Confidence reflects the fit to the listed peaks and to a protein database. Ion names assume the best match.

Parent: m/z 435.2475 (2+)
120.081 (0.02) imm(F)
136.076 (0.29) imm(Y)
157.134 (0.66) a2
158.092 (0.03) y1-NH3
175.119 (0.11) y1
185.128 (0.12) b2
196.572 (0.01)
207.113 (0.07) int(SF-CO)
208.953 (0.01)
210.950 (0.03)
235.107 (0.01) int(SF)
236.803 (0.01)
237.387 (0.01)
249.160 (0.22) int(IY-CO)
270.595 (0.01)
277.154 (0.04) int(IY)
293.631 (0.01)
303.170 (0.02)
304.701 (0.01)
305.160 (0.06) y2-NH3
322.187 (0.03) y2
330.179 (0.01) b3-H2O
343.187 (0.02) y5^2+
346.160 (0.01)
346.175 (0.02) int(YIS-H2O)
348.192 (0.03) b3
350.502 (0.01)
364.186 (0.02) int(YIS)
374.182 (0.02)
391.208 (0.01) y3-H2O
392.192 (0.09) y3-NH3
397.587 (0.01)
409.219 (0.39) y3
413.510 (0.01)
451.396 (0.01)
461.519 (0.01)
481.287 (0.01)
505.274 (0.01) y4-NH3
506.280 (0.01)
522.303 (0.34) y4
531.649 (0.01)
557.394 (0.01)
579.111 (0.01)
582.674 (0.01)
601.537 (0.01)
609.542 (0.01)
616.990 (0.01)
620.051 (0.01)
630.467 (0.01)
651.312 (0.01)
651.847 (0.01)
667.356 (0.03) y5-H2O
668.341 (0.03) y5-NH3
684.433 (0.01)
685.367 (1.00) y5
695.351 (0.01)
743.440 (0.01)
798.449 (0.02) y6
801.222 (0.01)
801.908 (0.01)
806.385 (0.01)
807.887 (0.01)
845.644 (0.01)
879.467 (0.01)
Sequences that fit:
1. AIYISFR	confident
Modifications: none; Chemical formula: C42H64N10O10; Monoisotopic mass: 868.4807 Da; Mass error: -0.3 ppm; Explained intensity: 88%; Backbone bonds with an ion: 6 of 6; Source protein: Peptidase M11 gametolysin domain-containing protein (CHLRE_03g144564v5, A8J363); Protein's organism: Chlamydomonas reinhardtii; Measured neutral mass: 868.480 Da; Residues whose order the peaks leave open: none

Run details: The biological material was derived from Chlamydomonas reinhardtii. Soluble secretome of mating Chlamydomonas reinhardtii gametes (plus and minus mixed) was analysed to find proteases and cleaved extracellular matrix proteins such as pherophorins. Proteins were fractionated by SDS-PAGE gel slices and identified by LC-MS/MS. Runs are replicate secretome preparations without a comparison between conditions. Digestion protease: trypsin. Acquired on Orbitrap Fusion.